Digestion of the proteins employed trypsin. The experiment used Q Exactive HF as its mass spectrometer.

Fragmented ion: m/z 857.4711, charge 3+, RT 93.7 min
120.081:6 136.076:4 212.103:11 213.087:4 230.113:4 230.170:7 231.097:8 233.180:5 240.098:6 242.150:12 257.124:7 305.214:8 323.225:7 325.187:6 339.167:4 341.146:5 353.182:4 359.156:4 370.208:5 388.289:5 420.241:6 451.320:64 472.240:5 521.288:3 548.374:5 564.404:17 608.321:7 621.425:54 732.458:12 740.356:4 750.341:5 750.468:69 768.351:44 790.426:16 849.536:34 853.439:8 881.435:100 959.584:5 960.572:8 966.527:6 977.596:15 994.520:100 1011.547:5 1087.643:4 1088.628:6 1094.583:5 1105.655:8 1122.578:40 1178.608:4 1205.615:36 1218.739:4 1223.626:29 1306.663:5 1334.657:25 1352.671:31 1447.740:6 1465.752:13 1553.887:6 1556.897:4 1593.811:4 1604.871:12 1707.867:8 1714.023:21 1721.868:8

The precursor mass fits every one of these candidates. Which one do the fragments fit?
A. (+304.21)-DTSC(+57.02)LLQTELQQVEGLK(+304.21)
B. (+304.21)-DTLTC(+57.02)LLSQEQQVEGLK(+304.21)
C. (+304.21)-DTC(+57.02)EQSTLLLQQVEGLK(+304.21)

A - (+304.21)-DTSC(+57.02)LLQTELQQVEGLK(+304.21). Matched fragment ions of the b and y series: 20 for A, 12 for B and 14 for C.

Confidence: very strong, 99%
Ions assigned: [(212.103, "QT-H2O internal"), (213.087, "TE-H2O internal"), (230.113, "QT internal"), (231.097, "TE internal"), (242.150, "LQ internal"), (257.124, "QQ internal"), (305.214, "tag ion"), (341.146, "QTE-H2O internal"), (359.156, "QTE internal"), (370.208, "LQQ internal"), (420.241, "b1"), (451.320, "y1"), (472.240, "LQTE internal"), (521.288, "b2"), (564.404, "y2"), (608.321, "b3"), (621.425, "y3"), (732.458, "y4-H2O"), (740.356, "a4"), (750.341, "b4-H2O"), (750.468, "y4"), (768.351, "b4"), (849.536, "y5"), (853.439, "a5"), (881.435, "b5"), (959.584, "y6-H2O"), (960.572, "y6-NH3"), (966.527, "a6"), (977.596, "y6"), (994.520, "b6"), (1087.643, "y7-H2O"), (1088.628, "y7-NH3"), (1094.583, "a7"), (1105.655, "y7"), (1122.578, "b7"), (1205.615, "b8-H2O"), (1218.739, "y8"), (1223.626, "b8"), (1334.657, "b9-H2O"), (1352.671, "b9"), (1447.740, "b10-H2O"), (1465.752, "b10"), (1593.811, "b11"), (1721.868, "b12")]